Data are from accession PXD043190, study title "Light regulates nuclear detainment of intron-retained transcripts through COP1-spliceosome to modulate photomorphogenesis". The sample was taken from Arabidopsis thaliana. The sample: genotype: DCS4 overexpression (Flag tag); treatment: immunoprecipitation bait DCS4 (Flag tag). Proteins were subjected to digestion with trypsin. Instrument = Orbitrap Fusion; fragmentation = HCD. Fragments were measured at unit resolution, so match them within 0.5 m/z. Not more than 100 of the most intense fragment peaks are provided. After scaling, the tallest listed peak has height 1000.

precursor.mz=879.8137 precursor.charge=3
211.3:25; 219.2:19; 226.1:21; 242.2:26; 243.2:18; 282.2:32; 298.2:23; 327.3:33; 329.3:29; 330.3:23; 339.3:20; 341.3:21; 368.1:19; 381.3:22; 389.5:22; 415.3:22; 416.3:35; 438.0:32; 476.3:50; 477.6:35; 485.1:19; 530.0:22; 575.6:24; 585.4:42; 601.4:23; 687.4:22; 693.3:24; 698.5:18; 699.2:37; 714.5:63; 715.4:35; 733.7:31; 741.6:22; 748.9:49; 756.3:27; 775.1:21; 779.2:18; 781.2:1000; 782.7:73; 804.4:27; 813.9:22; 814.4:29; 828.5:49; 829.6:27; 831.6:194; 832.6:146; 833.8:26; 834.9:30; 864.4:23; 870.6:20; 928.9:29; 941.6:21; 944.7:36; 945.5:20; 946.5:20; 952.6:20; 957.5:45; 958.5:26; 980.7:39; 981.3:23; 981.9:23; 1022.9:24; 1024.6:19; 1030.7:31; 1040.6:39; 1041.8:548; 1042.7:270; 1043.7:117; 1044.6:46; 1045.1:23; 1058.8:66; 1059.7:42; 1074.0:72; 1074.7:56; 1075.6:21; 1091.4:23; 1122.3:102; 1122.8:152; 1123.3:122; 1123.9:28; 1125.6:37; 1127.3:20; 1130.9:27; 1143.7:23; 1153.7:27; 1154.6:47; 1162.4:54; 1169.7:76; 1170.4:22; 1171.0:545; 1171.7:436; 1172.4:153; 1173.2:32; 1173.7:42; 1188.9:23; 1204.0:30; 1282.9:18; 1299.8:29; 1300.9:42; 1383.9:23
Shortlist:
1) ALIPPSVGYINETLKPIPEEFGPR, probability 99%
PTMs: none; Calculated mass: 2636.4214 Da; Explained intensity: 46%; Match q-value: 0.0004; Measured neutral mass: 2636.419 Da
What each peak is: b3 at 298.2, y3 at 329.3, y4 at 476.3, y21^3 at 781.2, y7 at 831.6, y8 at 944.7, y8 13C at 945.5, y17^2 at 980.7, y9 at 1041.8, y9 13C at 1042.7, y20^2 at 1122.3, b11 at 1125.6, y10 at 1169.7, y21^2 at 1171.0, y11 at 1282.9, y12 at 1383.9